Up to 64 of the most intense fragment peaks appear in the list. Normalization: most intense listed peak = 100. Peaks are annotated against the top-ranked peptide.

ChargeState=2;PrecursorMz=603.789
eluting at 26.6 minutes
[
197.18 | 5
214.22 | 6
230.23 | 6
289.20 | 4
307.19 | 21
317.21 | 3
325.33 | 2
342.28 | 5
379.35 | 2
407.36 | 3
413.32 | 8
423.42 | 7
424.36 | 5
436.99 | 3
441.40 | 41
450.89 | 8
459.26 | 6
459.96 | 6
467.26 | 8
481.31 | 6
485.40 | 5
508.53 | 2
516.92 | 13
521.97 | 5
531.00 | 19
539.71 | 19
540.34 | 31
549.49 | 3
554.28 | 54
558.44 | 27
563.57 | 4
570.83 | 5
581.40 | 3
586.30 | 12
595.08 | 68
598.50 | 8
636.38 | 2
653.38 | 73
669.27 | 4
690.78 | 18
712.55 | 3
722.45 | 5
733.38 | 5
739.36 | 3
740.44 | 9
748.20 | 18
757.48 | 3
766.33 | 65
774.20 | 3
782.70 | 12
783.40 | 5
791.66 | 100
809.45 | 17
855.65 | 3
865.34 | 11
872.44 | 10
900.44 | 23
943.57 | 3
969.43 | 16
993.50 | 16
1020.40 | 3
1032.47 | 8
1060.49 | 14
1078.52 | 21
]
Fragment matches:
307.19 → y2
467.26 → y3
554.28 → y4
669.27 → y5
766.33 → y6
865.34 → y7
993.50 → y8
214.22 → b2
342.28 → b3
441.40 → b4
653.38 → b6
740.44 → b7
900.44 → b8
450.89 → b8++
1060.49 → b9
531.00 → b9++
289.20 → y2-H2O
197.18 → b2-NH3
325.33 → b3-NH3
423.42 → b4-H2O
636.38 → b6-NH3
722.45 → b7-H2O
413.32 → a4
872.44 → a8
1032.47 → a9
595.08 → precursor-H2O++
Top hit: GRKVPDSC(cam)C(cam)K - 0.99
Elemental formula: C47H83N17O16S2
Monoisotopic mass: 1205.5645 Da
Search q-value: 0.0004
Source protein: Tetraspanin (CD151, A0A6J0STU9)
Protein's organism: Pogona vitticeps
Order taken from the database: G1-R2

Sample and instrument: The biological source of the sample is Pogona vitticeps. Digested with trypsin. Mass spectrometer: Orbitrap Fusion Lumos. Fragment masses are of low resolution, good to about 0.5 m/z.